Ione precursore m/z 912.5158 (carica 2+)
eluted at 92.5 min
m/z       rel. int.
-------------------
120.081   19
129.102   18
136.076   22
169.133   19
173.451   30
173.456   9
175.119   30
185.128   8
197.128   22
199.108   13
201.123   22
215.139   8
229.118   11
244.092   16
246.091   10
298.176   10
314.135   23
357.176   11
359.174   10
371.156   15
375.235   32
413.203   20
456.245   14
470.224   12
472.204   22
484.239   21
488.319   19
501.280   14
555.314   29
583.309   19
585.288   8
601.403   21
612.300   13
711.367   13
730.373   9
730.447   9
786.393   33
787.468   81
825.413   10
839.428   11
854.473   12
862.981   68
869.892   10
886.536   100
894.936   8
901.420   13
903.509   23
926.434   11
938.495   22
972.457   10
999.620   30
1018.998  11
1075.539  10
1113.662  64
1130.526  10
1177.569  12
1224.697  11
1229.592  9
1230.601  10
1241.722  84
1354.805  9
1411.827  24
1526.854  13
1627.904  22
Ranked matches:
* VPTDGIQNIVGEIISLR - 99%
Modifications: none | Elemental formula: C80H138N22O26 | Intensity explained: 70% | Bonds covered: 15 of 16 | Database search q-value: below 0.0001 | Protein match: Type IIs restriction endonuclease (SMUL_3136, A0AA86AR79) | Species: Sulfurospirillum multivorans | Residues the ladder does not order: S15-L16
Peak identities:
m/z 169.133: a2+
m/z 175.119: y1+
m/z 197.128: b2+
m/z 199.108: internal-PT
m/z 201.123: internal-IS
m/z 298.176: b3+
m/z 314.135: internal-PTD
m/z 371.156: internal-PTDG
m/z 375.235: y3+
m/z 413.203: b4+
m/z 470.224: b5+
m/z 484.239: internal-PTDGI
m/z 488.319: y4+
m/z 555.314: a6+
m/z 583.309: b6+
m/z 601.403: y5+
m/z 612.300: internal-PTDGIQ
m/z 711.367: b7+
m/z 730.447: y6+
m/z 787.468: y7+
m/z 825.413: b8+
m/z 854.473: y16-NH3++
m/z 862.981: y16++
m/z 886.536: y8+
m/z 903.509: prec-H2O++
m/z 938.495: b9+
m/z 999.620: y9+
m/z 1113.662: y10+
m/z 1224.697: y11-NH3+
m/z 1241.722: y11+
m/z 1354.805: y12+
m/z 1411.827: y13+
m/z 1526.854: y14+
m/z 1627.904: y15+

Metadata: The study covers Sulfurospirillum multivorans and Sulfurospirillum cavolei NBRC 109482. The sample: material: cells; extract: crude extract, short SDS gel cleanup. The protease here was trypsin. Instrument and fragmentation method: Orbitrap Fusion, HCD.